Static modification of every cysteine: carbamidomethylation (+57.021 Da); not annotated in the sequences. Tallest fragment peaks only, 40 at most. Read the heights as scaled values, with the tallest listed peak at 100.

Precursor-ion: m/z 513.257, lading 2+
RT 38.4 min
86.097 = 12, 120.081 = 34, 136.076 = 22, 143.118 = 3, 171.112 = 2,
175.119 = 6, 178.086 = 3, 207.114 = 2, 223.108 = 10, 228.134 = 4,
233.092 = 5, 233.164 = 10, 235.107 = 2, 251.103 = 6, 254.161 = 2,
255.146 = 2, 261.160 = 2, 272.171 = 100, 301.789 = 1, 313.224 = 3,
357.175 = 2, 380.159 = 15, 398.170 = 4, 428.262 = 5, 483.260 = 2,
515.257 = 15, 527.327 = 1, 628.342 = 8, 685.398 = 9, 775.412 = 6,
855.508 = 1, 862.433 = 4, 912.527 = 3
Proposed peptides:
1) YSFIGADPR (99%)
Elemental formula: C47H68N12O14
Backbone bonds with an ion: 6 of 8
From protein: Anthranilate synthase (SMACR_08688, A0A8S8ZG58)
Protein positions: 81-89
Observed mass: 1024.499 Da
Marked peaks: 175.119: y1 | 272.171: y2 | 515.257: y5 | 628.342: y6 | 775.412: y7 | 862.433: y8 | 251.103: b2 | 398.170: b3 | 254.161: y2-18 | 255.146: y2-17 | 233.092: b2-18 | 380.159: b3-18 | 223.108: a2 | 143.118: internal IG-28 | 171.112: internal IG | 207.114: internal SF-28 | 233.164: internal FI-28 | 235.107: internal SF | 261.160: internal FI | 357.175: internal IGAD | 86.097: imm(L/I) | 120.081: imm(F) | 136.076: imm(Y)

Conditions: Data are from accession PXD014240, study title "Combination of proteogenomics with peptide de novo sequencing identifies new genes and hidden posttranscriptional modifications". The sample material stems from Sordaria macrospora. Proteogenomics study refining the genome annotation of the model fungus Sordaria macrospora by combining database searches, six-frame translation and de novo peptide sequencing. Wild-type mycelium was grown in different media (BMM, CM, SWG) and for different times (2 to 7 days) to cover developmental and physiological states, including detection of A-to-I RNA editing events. Sample details: strain: R19027 (wild type); genotype: wild type; genome: PRJNA391581; material: mycelium; time: 7 days; medium: BMM liquid medium; method: trypsin digestion, pH 8. The proteins underwent trypsin digestion.